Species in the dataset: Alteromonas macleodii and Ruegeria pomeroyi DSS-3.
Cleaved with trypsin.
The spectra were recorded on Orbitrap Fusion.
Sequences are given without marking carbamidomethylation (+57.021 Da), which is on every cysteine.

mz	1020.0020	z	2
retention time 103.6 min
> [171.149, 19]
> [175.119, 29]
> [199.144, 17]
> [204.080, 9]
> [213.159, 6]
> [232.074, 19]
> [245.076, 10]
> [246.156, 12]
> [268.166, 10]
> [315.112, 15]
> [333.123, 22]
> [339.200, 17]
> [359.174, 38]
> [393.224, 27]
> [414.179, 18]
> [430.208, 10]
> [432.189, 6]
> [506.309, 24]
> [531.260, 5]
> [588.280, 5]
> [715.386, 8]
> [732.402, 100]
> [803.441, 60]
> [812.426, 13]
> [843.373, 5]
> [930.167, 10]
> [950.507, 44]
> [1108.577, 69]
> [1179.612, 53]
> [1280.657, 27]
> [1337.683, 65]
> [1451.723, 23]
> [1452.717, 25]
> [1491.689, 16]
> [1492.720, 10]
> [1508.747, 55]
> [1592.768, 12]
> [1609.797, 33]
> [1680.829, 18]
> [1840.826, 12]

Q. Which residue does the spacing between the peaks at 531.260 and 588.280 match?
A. Here the gap is 57.020, a match for glycine (G) with its residue mass of 57.021.

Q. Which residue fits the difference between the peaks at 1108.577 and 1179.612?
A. The gap comes to 71.035. The residue that fits is alanine (A), residue mass 71.037.

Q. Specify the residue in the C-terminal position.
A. Arginine, i.e. R.

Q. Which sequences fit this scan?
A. {"VVCATGNGTASAFAPEIFAR": "99%"}

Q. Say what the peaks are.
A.
171.149  a2
175.119  y1
199.144  b2
204.080  internal CA-CO
232.074  internal CA
246.156  y2
315.112  internal CAT-H2O
333.123  internal CAT
359.174  b3
393.224  y3
430.208  b4
432.189  internal VCAT
506.309  y4
531.260  b5
588.280  b6
732.402  y6
803.441  y7
843.373  b9-NH3
950.507  y8
1108.577  y10
1179.612  y11
1280.657  y12
1337.683  y13
1451.723  y14
1452.717  y14 isotope
1508.747  y15
1592.768  y16-NH3
1609.797  y16
1680.829  y17